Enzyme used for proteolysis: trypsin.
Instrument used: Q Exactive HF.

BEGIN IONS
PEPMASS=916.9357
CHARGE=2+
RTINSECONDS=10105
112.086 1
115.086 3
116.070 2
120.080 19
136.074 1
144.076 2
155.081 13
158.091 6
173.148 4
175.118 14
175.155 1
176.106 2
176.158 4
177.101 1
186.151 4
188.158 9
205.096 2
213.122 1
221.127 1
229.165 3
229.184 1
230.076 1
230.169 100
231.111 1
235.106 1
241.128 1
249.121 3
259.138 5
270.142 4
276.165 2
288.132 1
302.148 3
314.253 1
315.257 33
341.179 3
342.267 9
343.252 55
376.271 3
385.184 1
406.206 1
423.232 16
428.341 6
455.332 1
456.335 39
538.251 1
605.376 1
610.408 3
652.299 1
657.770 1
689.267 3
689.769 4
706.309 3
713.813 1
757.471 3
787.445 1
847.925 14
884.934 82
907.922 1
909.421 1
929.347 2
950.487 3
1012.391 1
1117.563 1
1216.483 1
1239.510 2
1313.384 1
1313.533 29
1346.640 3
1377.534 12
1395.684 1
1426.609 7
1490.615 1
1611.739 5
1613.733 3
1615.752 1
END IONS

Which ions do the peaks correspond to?
y1+: 175.12
y2+: 276.17
y3+: 423.23
y6+: 652.30
y8+: 929.35
y12+: 1377.53
y12++: 689.27
y13+: 1490.62
b1+: 343.25
b2+: 456.34
b4+: 610.41
b5+: 757.47
y1-NH3+: 158.09
y2-NH3+: 259.14
y3-NH3+: 406.21
y9-CH4SO+: 1012.39
y11-CH4SO+: 1216.48
y12-CH4SO+: 1313.53
y13-CH4SO+: 1426.61
b8-CH4SO+: 1117.56
b11-CH4SO+: 1346.64
a1+: 315.26
a2+: 428.34
parent-CH4SO++: 884.93
parent-H2O++: 907.92
internal-GGD: 230.08
internal-PGF: 302.15
Imm-R-NH3: 112.09
Imm-F: 120.08
cleaved tag: 230.17
y12++ isotope: 689.77

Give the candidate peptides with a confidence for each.
[TMT6plex]-IIPGFM[Oxidation]C[Methylthio]QGGDFTR
Certainty: 99%